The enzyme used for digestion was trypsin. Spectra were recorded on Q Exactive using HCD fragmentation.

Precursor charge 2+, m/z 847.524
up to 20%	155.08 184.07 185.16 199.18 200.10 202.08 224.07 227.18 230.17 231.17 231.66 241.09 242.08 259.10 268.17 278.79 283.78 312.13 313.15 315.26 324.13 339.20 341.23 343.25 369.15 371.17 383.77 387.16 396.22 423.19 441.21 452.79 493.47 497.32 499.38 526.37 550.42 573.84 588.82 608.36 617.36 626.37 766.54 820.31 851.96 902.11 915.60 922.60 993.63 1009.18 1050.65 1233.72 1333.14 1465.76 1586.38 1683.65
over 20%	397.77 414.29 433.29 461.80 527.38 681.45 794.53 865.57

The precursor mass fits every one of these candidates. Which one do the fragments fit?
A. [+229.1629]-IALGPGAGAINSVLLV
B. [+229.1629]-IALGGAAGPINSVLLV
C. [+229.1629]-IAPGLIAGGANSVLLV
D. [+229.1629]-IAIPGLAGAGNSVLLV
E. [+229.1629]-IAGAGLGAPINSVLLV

D ([+229.1629]-IAIPGLAGAGNSVLLV).

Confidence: secure
Fragment assignments: 527.38 b3; 794.53 b6; 414.29 b2; 681.45 b5; 865.57 b7; 993.63 b9; 922.60 b8; 1050.65 b10; 343.25 b1; 199.18 int(LL-CO); 241.09 int(GNS-H2O); 499.38 a3; 259.10 int(GNS); 230.17 cleaved tag; 766.54 a6; 231.17 y2; 1233.72 b12-H2O; 202.08 int(NS); 227.18 int(LL); 396.22 int(PGLAG); 155.08 int(PG); 268.17 int(IPG); 339.20 int(AIPG); 315.26 a1; 184.07 int(NS-H2O); 200.10 int(AGA)